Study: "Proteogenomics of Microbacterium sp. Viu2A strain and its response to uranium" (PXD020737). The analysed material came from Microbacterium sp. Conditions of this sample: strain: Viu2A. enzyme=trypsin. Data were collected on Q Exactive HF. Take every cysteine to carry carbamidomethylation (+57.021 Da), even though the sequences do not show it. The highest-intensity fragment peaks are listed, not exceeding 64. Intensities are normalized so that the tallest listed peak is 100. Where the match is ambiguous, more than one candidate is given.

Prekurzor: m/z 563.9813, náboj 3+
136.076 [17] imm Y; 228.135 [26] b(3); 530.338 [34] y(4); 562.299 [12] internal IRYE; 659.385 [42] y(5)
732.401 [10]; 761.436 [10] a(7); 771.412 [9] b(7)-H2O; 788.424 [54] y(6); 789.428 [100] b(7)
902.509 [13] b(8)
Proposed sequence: GGIIRYEIEENLRK - 90%
PTMs: none; Theoretical neutral mass: 1688.9210 Da; Precursor error: +0.7 ppm; Protein: Threonine--tRNA ligase (thrS, A0AAD3X8C7); Protein positions: 271-284